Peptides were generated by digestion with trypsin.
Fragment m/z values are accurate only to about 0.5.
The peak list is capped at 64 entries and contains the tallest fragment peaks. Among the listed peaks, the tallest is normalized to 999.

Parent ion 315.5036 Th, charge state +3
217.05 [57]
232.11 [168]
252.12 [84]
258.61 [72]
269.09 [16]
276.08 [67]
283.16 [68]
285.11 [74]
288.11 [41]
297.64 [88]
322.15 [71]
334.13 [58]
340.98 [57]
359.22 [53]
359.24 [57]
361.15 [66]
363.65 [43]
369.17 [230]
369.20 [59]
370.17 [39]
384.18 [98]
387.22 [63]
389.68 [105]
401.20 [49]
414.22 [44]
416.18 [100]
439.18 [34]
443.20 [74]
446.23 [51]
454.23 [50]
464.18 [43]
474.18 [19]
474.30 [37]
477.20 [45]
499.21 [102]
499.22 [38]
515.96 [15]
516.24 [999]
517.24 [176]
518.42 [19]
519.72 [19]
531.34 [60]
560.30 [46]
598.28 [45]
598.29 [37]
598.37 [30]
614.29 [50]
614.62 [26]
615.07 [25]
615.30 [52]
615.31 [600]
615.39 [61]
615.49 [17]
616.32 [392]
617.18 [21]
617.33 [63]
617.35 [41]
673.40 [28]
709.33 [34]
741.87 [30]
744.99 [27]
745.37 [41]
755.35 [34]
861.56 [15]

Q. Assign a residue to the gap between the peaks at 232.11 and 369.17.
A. Here the gap is 137.06, a match for histidine (H) with its residue mass of 137.06.

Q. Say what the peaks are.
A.
y2 +GR 232.11
y3 +H 369.17
y4 +F 516.24
y4 2+ 258.61
y5 +V 615.31
y7 2+ +SE 416.18
y4-NH3 499.21
y4 isotope 517.24

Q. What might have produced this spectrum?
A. ISEVFHGR
Match confidence: fairly high, 95%

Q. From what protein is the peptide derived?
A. Chloroplast light-harvesting complex I protein Lhca1 (A4QPI5), residues 197 to 204 (other genes whose proteins hold it: 3).

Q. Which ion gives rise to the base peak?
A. Peak m/z 516.24 -> y4: the last 4 residues (FHGR), charge 1+.